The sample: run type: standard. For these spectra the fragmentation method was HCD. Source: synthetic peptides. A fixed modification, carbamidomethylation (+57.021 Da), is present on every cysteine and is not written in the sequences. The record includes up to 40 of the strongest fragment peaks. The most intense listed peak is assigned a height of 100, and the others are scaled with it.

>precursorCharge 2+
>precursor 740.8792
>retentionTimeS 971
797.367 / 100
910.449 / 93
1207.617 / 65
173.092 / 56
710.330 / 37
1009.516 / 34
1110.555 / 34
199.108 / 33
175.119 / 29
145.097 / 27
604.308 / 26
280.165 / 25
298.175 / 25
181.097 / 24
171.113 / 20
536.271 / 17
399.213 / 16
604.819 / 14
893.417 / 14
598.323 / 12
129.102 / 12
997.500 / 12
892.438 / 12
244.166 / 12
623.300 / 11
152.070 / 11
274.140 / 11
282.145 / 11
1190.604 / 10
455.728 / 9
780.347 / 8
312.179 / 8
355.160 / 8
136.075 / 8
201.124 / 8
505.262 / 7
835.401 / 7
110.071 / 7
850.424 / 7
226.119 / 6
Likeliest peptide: TATPTVLSSSHSHR
Conf.: confident
PTMs: none
Elemental formula: C61H101N21O22
Calculated monoisotopic mass: 1479.7430 Da
Precursor mass error: +0.6 ppm
Backbone bonds with an ion: 12 of 13
Precursor neutral mass: 1479.744 Da
Fragment annotation: 797.367 is y7, 910.449 is y8, 1207.617 is y11, 173.092 is b2, 710.330 is y6, 1009.516 is y9, 1110.555 is y10, 199.108 is internal-TP, 175.119 is y1, 145.097 is a2, 604.308 is y11^2, 280.165 is internal-PTV-18, 298.175 is internal-PTV, 181.097 is internal-TP-18, 171.113 is internal-TP-28, 536.271 is y4, 399.213 is y3, 893.417 is y8-17, 892.438 is y8-18, 623.300 is y5, 274.140 is b3, 455.728 is y8^2, 312.179 is y2, 201.124 is internal-TV, 505.262 is y9^2, 110.071 is Imm-H